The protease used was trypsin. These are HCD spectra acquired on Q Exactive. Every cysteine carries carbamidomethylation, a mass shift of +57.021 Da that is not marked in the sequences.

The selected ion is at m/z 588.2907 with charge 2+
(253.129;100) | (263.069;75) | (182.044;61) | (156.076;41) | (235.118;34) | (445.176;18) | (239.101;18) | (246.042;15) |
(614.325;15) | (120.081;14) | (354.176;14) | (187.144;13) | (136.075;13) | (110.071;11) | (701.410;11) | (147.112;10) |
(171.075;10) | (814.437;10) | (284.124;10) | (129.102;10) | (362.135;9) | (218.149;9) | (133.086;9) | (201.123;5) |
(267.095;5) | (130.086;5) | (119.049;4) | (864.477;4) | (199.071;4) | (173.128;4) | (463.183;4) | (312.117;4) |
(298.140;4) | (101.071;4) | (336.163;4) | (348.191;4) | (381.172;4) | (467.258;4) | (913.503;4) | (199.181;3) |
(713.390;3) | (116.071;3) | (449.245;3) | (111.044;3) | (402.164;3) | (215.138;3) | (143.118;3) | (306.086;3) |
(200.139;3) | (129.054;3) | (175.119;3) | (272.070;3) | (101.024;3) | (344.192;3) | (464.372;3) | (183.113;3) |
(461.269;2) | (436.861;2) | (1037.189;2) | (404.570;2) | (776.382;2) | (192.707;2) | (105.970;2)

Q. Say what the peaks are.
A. 110.071 Imm-H; 120.081 Imm-F; 156.076 y1; 173.128 internal VT-CO; 183.113 internal VT-H2O; 187.144 internal LT-CO; 199.071 b2-CH4SO; 201.123 internal VT; 215.138 internal LT; 235.118 y2-H2O; 253.129 y2; 263.069 b2; 336.163 y3-H2O; 348.191 y6-H2O^2; 354.176 y3; 362.135 b3; 445.176 b4-H2O; 449.245 y4-H2O; 461.269 internal TVFL; 463.183 b4; 467.258 y4; 614.325 y5; 713.390 y6; 814.437 y7; 913.503 y8

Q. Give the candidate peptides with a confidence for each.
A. DM[Oxidation]VTVFLTPH
Match confidence: 99%

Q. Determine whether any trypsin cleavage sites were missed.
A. No.